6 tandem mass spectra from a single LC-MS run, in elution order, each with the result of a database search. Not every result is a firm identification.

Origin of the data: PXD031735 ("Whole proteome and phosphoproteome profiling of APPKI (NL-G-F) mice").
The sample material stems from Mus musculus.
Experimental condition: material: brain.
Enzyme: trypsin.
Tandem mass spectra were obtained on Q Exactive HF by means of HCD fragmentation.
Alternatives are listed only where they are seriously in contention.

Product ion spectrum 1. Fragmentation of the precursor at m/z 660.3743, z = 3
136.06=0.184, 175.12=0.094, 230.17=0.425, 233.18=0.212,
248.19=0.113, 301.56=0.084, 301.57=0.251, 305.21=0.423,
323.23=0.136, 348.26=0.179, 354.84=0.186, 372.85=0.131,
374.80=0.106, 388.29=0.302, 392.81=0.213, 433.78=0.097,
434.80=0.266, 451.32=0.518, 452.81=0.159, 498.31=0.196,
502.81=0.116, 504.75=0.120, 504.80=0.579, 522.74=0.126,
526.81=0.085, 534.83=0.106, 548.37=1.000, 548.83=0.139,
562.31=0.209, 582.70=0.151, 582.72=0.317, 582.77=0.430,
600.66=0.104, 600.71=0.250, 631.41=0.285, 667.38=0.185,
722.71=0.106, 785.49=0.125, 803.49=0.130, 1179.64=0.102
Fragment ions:
y1 451.32
y2 548.37
b2^2 433.78
b3^2 498.31
b4^2 548.83
y3-H3PO4 631.41
y5-H3PO4 785.49
b7-H3PO4^2 667.38
cleaved tag 305.21
Peptide: (tmtpro)-K(tmtpro)EETPGT(ph)PK(tmtpro)
Reliability: 95%

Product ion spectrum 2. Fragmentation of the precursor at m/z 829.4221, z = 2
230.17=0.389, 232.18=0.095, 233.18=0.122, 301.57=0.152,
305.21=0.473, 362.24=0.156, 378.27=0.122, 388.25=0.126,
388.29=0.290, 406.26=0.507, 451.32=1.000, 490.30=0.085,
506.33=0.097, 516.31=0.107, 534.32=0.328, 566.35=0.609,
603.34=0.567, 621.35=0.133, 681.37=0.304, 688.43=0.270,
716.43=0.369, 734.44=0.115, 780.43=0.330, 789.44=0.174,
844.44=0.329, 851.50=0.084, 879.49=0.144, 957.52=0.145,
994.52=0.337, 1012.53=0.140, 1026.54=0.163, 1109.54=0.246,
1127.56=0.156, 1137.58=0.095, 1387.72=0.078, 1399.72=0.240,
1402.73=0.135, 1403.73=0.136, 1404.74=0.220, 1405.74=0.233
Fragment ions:
y1 451.32
y2 566.35
y3 681.37
y4 844.44
y5 957.52
b1 406.26
b2 534.32
y6-H3PO4 1026.54
b2-H2O 516.31
b3-H3PO4 603.34
b4-H3PO4 716.43
b5-H3PO4 879.49
b6-H3PO4 994.52
b7-H3PO4 1109.54
a1 378.27
a2 506.33
precursor-H3PO4^2 780.43
cleaved tag 305.21
Peptide: (tmtpro)-TQS(ph)IYDDK(tmtpro)
Reliability: 99%

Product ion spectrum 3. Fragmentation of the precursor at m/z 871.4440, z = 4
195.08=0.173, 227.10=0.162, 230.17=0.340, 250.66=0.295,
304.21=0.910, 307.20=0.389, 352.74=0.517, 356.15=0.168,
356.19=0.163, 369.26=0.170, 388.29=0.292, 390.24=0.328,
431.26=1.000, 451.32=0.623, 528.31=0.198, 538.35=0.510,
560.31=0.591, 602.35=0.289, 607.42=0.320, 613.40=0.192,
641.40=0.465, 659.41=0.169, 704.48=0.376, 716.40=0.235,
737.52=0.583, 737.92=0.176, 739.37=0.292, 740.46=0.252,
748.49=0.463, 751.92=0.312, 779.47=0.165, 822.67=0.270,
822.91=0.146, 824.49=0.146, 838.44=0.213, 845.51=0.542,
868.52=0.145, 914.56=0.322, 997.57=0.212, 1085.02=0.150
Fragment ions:
y1 451.32
y2 607.42
y2^2 304.21
y3 704.48
y3^2 352.74
b4 739.37
b5 838.44
y9-H3PO4^2 824.49
b2-H3PO4 431.26
b3-H3PO4 528.31
b4-H3PO4 641.40
b5-H3PO4 740.46
b6-H3PO4 868.52
b7-H3PO4 997.57
int EP 227.10
int EPE 356.15
int EPK(tmtpro) 659.41
Peptide: (tmtpro)-GS(ph)PIVQEPEEASEPK(tmtpro)EESS(ph)PRK(tmtpro)
Reliability: 85%
Not ruled out: something else 15%

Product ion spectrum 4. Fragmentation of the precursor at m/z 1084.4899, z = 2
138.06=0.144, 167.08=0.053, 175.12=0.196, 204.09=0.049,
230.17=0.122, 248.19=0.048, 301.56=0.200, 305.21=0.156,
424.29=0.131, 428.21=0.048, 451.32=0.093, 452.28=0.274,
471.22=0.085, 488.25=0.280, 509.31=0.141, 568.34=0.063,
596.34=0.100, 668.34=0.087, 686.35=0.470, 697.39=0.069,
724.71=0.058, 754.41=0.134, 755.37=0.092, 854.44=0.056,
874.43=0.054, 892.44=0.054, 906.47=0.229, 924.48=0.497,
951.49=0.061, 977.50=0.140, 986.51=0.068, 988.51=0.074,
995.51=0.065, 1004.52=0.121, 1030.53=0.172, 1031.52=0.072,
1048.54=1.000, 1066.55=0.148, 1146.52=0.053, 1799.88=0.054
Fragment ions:
y1 175.12
y4 488.25
y6 686.35
y10 1146.52
b1 452.28
b2 509.31
b3 596.34
b4 697.39
b5 754.41
y4-NH3 471.22
y6-H2O 668.34
y7-H3PO4 755.37
y8-H3PO4 854.44
y9-H3PO4 951.49
y10-H3PO4 1048.54
b7-H3PO4 924.48
a1 424.29
a3 568.34
cleaved tag 305.21
Peptide: (tmtpro)-FGSTGST(ph)PPVS(ph)PTPSER
Reliability: 85%
Not ruled out: (tmtpro)-FGSTGS(ph)TPPVS(ph)PTPSER 10%
Localization is not certain.

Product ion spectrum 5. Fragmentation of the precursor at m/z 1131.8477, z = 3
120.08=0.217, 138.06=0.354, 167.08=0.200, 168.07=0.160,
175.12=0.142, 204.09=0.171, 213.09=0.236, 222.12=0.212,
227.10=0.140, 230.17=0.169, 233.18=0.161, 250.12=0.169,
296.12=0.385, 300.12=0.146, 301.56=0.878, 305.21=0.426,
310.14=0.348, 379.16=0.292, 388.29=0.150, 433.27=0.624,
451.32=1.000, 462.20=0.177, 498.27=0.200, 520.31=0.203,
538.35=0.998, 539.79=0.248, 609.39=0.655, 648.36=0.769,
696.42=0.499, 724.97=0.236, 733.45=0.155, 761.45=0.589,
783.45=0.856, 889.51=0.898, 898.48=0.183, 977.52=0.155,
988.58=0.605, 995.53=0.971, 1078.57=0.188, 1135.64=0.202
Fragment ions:
y1 451.32
y2 538.35
y3 609.39
y4 696.42
y5 783.45
y6 898.48
y7 995.53
y7^2 498.27
b1 433.27
b2 520.31
b3 648.36
b4 761.45
b5 889.51
b6 988.58
b7 1135.64
y7-H2O 977.52
y8-H3PO4 1078.57
y8-H3PO4^2 539.79
a4 733.45
int PD 213.09
int PE 227.10
int PDS 300.12
imm F 120.08
cleaved tag 305.21
Peptide: (tmtpro)-QSQIQVFEDGADTTS(ph)PET(ph)PDSSASK(tmtpro)
Reliability: 65%
Not ruled out: (tmtpro)-QSQIQVFEDGADT(ph)TSPET(ph)PDSSASK(tmtpro) 15%; (tmtpro)-QSQIQVFEDGADTT(ph)SPET(ph)PDSSASK(tmtpro) 15%
Localization is not certain.

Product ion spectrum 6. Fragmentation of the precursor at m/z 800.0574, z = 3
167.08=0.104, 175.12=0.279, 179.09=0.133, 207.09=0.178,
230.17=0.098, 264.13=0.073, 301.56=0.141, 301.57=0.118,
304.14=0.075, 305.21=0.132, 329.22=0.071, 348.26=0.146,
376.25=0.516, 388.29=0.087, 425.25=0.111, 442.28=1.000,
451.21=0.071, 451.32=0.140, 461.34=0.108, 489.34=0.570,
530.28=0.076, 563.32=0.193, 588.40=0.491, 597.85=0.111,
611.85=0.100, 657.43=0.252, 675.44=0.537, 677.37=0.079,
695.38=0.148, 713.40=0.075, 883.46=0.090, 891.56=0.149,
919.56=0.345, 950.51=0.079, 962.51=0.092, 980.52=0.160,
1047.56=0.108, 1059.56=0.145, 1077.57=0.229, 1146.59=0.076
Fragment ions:
y1 175.12
y4 442.28
y7 713.40
b1 376.25
b2 489.34
b3 588.40
b4 675.44
b6 919.56
y4-NH3 425.25
y7-H2O 695.38
y9-H3PO4 883.46
y10-H3PO4 980.52
y11-H3PO4 1077.57
b4-H2O 657.43
b8-H3PO4^2 563.32
b9-H3PO4^2 611.85
a1 348.26
a2 461.34
a6 891.56
cleaved tag 305.21
Peptide: (tmtpro)-AIVSPFHS(ph)PPST(ph)PSSPGIR
Reliability: 45%
Not ruled out: (tmtpro)-AIVSPFHS(ph)PPSTPSS(ph)PGIR 40%; (tmtpro)-AIVSPFHS(ph)PPS(ph)TPSSPGIR 10%; (tmtpro)-AIVSPFHS(ph)PPSTPS(ph)SPGIR 5%
Localization is not certain.